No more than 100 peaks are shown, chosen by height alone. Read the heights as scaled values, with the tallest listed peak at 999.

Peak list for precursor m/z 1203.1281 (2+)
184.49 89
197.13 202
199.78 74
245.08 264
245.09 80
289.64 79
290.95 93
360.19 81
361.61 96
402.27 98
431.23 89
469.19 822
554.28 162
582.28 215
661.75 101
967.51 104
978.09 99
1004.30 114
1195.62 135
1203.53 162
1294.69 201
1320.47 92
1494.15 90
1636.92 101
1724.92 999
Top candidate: (pyro)-QIEDLVPVYAVLDYTNSEIIK
Chance of being right: 90%
Close rivals: none in contention
Modified residues: cyclisation to pyroglutamate on the N-terminus
Formula: C111H173N23O36
Error: +0.1 ppm
Intensity explained: 71%
Species: Saccharomyces cerevisiae
Assignments:
- y15, 1724.92
- b4, 469.19
- internal ED, 245.08
- b5, 582.28
- a2, 197.13
- y11, 1294.69
- a5, 554.28
- y10, 1195.62
- y8, 967.51
- internal PVYA, 431.23
- internal PVY, 360.19

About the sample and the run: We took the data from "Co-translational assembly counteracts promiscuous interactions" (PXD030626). The sample comes from Saccharomyces cerevisiae. Experimental condition: material: affinity pull-down eluate. The sample was digested using trypsin. Measurements were performed with Orbitrap Fusion Lumos as the instrument. Charge deconvolution was applied to those fragments whose charge was readable.